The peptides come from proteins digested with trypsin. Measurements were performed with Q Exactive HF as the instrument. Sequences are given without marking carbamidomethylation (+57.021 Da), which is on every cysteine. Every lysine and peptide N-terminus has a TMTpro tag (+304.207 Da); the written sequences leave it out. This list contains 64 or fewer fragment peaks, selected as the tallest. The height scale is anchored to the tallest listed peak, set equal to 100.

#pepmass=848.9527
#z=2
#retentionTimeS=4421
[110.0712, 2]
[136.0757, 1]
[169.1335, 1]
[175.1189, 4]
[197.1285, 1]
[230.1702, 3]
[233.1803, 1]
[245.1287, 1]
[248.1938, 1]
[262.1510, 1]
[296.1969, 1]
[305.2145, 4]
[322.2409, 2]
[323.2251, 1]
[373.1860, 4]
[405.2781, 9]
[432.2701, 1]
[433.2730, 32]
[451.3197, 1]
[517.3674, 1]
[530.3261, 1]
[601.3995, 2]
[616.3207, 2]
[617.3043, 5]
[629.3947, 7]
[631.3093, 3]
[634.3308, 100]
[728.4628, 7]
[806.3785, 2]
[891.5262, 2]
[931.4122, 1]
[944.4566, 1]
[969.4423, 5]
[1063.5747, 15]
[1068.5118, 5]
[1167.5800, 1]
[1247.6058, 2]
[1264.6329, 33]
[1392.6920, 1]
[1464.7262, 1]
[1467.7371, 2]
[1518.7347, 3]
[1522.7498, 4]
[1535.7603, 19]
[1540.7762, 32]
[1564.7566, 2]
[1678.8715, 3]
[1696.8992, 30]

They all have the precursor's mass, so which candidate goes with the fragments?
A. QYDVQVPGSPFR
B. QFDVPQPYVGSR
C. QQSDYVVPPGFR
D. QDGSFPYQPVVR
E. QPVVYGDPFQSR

Candidate E. Matched b and y ions per candidate: 3 for A, 4 for B, 3 for C, 3 for D and 14 for E.

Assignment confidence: 99%
Annotation:
ion	m/z
y5	634.3308
y11	1264.6329
b1	433.2730
parent	1696.8992
b7	1063.5747
a1	405.2781
b3	629.3947
b4	728.4628
y5-NH3	617.3043
y8	969.4423
y9	1068.5118
whole tag	305.2145
y1	175.1189
y3-NH3	373.1860
int. PVVYGD	631.3093
a3	601.3995
y7	806.3785
b5	891.5262
y5-H2O	616.3207
y11-NH3	1247.6058
int. PV	197.1285
y10	1167.5800
Y immonium	136.0757
int. PVV	296.1969
b2	530.3261
int. PF	245.1287
int. PV-CO	169.1335
y2	262.1510